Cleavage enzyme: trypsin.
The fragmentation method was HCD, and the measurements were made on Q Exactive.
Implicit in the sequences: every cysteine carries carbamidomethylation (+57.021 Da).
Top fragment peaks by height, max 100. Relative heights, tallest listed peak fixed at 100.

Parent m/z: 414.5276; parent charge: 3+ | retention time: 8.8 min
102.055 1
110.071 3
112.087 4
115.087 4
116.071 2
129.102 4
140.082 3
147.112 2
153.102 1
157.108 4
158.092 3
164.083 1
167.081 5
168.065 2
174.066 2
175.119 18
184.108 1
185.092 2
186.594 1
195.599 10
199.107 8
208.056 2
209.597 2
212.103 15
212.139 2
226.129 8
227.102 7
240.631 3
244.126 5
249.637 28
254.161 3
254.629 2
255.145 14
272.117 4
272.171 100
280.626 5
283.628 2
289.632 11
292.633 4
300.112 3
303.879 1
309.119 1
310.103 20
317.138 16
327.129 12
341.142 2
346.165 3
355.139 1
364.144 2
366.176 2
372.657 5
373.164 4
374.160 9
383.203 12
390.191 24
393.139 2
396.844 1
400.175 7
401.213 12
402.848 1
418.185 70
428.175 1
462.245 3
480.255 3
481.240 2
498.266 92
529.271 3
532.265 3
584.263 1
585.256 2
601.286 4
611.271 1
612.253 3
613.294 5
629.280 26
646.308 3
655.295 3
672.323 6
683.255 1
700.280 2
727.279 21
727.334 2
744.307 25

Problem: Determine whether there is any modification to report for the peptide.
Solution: None to report.

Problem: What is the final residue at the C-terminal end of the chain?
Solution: R (arginine).

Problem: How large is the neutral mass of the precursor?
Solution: Applying (m/z − 1.00728) × 3 yields 1240.561 Da.

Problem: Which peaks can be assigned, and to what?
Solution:
y2: 272.17
y4: 498.27
b3: 418.19
y4(2+): 249.64
b5: 629.28
b6: 744.31
a3: 390.19
b6-NH3: 727.28
y1: 175.12
b2: 317.14
int PN: 212.10
y2-NH3: 255.15
y3-H2O: 383.20
y3: 401.21
int PND: 327.13
int TP: 199.11
int PE: 227.10
b3-H2O: 400.18
y5: 613.29
b6(2+): 372.66
a5: 601.29
y1-H2O: 157.11
R-NH3 immonium: 112.09
b2-NH3: 300.11
y1-NH3: 158.09
b5-NH3: 612.25
y4-H2O: 480.26
y4-H2O(2+): 240.63
y2-H2O: 254.16
b3(2+): 209.60
y4-NH3: 481.24
b6-NH3(2+): 364.14
y6: 727.33
int PN-CO: 184.11
E immonium: 102.06
int TPND: 428.18
b5-H2O: 611.27

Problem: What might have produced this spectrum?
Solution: RCTPNDPEPR
Assignment confidence: 99%

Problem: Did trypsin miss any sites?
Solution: 1 in total, after R1.